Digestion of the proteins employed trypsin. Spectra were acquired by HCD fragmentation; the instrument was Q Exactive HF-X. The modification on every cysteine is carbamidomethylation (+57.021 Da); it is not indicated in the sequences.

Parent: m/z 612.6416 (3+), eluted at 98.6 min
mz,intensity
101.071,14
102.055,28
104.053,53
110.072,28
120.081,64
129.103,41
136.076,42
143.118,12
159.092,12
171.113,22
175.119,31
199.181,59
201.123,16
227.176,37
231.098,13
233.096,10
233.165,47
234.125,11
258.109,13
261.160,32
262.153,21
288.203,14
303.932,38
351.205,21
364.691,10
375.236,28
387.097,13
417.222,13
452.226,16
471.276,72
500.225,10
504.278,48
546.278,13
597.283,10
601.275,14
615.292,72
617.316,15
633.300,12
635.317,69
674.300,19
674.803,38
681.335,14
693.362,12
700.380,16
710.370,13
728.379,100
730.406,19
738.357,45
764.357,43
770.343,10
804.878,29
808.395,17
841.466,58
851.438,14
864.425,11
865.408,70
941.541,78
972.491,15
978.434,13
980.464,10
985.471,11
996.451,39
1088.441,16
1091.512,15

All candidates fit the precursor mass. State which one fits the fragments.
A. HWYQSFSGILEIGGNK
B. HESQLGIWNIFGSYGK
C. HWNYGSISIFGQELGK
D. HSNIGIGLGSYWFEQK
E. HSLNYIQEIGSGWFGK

Result: E, HSLNYIQEIGSGWFGK.

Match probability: 99%
Labelled peaks: 351.21 (y3); 681.34 (y6); 738.36 (y7); 851.44 (y8); 980.46 (y9); 452.23 (b4); 615.29 (b5); 728.38 (b6); 364.69 (b6^2); 985.47 (b8); 129.10 (y1-H2O); 417.22 (y8-H2O^2); 1091.51 (y10-NH3); 597.28 (b5-H2O); 710.37 (b6-H2O); 808.40 (b14-NH3^2); 700.38 (a6); 101.07 (imm Q); 102.06 (imm E); 110.07 (imm H); 120.08 (imm F); 136.08 (imm Y); 159.09 (imm W)